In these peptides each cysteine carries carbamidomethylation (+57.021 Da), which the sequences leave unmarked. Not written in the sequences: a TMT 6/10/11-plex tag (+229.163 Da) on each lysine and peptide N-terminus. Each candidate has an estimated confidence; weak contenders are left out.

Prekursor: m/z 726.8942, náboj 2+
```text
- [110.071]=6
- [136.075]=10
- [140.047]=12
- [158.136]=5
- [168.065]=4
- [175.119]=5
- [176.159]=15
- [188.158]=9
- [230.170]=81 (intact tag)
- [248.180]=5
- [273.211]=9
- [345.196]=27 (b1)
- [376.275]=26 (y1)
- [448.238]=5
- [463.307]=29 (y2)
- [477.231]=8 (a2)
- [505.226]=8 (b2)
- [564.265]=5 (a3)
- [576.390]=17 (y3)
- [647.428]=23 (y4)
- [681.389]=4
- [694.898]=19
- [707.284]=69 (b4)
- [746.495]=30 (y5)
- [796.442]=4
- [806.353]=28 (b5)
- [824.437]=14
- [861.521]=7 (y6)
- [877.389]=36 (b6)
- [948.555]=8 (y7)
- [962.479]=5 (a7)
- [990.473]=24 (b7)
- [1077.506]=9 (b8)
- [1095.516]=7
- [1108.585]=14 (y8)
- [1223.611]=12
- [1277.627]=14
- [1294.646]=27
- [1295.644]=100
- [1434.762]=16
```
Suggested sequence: DCSDVALSK, high
Formula: C55[13C]8H107N13[15N]2O21S; Theoretical neutral mass: 1451.7696 Da; Precursor mass error: +2.9 ppm; Bonds covered: 8 of 8; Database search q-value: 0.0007; Protein match: Thyroglobulin type-1 domain-containing protein (NEMVEDRAFT_v1g113598, A7SCV6); Protein positions: 119-127; Protein's organism: Nematostella vectensis; Neutral mass: 1451.774 Da; Specificity: one end was not made by the enzyme; Residues whose order the peaks leave open: none

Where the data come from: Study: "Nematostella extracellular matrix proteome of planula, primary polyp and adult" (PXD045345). Taxon: Nematostella vectensis. Sample conditions: material: decellularized mesoglea (extracellular matrix). enzyme=trypsin. Acquisition instrument: Q Exactive.